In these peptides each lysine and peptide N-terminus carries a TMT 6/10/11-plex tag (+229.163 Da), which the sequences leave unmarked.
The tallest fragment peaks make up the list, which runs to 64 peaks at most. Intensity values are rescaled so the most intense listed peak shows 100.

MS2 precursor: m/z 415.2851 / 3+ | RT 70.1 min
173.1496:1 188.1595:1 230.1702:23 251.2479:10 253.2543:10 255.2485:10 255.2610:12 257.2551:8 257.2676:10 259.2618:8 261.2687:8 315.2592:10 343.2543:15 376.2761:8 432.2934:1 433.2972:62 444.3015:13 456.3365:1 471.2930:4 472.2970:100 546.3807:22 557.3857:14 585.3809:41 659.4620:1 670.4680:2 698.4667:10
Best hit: IEILLGK
Probability correct: 85%
Other contenders: IIELLGK (prob. 10%)
Another sequence also explains some of the peaks.
Elemental formula: C53[13C]8H108N10[15N]2O14; Calculated monoisotopic mass: 1242.8317 Da; Error: +1.4 ppm
Peak annotations (best match):
376.2761,y1
433.2972,y2
546.3807,y3
659.4620,y4
343.2543,b1
472.2970,b2
585.3809,b3
698.4667,b4
315.2592,a1
444.3015,a2
557.3857,a3
670.4680,a4
230.1702,tag ion

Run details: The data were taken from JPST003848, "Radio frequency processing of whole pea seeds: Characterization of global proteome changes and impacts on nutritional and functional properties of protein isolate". Material from Lathyrus oleraceus subsp. oleraceus was analysed. Recorded for this sample: material: seed protein isolate. The sample was digested using trypsin. Which instrument? Q Exactive.